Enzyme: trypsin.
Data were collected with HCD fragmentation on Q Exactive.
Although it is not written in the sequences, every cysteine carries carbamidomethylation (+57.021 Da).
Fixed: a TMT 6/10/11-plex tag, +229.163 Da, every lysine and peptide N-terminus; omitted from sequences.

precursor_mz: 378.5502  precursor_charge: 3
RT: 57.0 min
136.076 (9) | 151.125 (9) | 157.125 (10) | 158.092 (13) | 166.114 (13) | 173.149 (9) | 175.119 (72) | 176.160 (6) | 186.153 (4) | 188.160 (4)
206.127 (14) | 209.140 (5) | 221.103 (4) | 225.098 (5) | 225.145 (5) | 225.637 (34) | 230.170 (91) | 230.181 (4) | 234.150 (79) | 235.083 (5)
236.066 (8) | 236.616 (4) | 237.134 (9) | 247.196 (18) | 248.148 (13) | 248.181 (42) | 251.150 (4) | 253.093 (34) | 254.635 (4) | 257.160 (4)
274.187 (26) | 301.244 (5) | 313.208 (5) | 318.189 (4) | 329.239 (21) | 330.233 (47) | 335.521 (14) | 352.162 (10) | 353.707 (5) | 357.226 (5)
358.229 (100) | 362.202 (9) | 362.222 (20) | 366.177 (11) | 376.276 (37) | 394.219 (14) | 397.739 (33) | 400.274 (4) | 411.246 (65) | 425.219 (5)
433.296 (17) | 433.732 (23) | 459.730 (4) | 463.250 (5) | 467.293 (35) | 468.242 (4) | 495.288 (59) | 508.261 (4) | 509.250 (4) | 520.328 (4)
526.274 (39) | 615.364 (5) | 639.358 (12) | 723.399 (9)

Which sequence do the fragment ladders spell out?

The precursor's neutral mass is 1132.629 Da, given m/z 378.5502 and charge 3+.

Start at 19.018 (water plus a proton) and follow the y series from the C-terminus:
y1 175.119: +156.101 = R
y2 274.187: +99.068 = V
y3 411.246: +137.059 = H
y4 526.274: +115.028 = D
y5 639.358: +113.084 = L/I
From the last y ion up to MH+: 494.28 = a mass that would fit H + Q, after taking off the terminal +229.16

b ions in order from the N-terminus, measured from a proton (1.007):
b1 358.229: +357.222 = Q with the terminal +229.16
b2 495.288: +137.059 = H
b4 723.399: +228.111 = a mass that would fit D + L/I, or E + V, or M + P
Taking water and the last b ion from MH+ leaves 392.23 = an unread stretch

The match is QHLDHVR (calculated mass 1132.630 Da). Note that the steps do not separate L from I.

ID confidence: 0.99
Annotation: 175.12: y1+ +R, 274.19: y2+ +V, 411.25: y3+ +H, 206.13: y3++, 526.27: y4+ +D, 639.36: y5+ +L, 358.23: b1+ +Q, 495.29: b2+ +H, 248.15: b2++, 723.40: b4+ +LD, 362.20: b4++, 158.09: y1-NH3+, 257.16: y2-NH3+, 394.22: y3-NH3+, 508.26: y4-H2O+, 509.25: y4-NH3+, 254.64: y4-H2O++, 330.23: a1+, 467.29: a2+, 209.14: int(HV-CO), 225.10: int(DH-CO), 237.13: int(HV), 251.15: int(HL), 253.09: int(DH), 352.16: int(DHV), 366.18: int(HLD), 230.17: tag ion